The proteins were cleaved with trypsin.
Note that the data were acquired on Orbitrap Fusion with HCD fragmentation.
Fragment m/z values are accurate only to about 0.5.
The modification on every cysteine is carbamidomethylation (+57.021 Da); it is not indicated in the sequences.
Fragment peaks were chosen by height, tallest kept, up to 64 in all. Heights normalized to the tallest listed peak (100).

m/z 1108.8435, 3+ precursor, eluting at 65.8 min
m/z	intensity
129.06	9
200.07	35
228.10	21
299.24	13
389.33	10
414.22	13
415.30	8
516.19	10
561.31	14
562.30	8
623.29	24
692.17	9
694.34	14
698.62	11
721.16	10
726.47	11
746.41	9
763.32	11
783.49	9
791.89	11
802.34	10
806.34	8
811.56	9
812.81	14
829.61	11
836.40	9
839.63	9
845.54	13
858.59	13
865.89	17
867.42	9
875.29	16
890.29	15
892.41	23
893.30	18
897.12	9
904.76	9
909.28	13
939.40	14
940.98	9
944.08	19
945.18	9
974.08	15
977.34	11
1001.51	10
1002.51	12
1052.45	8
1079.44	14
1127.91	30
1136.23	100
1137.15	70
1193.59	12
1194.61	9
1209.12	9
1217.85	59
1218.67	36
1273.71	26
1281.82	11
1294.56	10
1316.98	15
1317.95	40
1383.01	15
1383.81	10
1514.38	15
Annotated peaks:
389.33  y3
623.29  y5
892.41  y8
1193.59  y11
1294.56  y12
944.08  y18 2+
1001.51  y19 2+
1052.45  y20 2+
1136.23  y22 2+
1217.85  y23 2+
1281.82  y24 2+
1316.98  y25 2+
1383.01  y26 2+
228.10  b2
299.24  b3
414.22  b4
561.31  b5
692.17  b6
763.32  b7
129.06  y1-H2O
200.07  a2
1194.61  y11 iso1
Interpretation: NLADFMAQYPATN(deam)VEVAGHTDSVGPDAYNQK
Chance of being right: 0.85
Also possible: none of these [0.15]
Molecular formula: C144H214N38O51S
Theoretical neutral mass: 3323.5041 Da
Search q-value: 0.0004
Precursor neutral mass: 3323.509 Da
Residues the ladder does not order: N1-L2, P10-A11, V14-H19, D21-V23, G24-D26, A27-Y28, N29-K31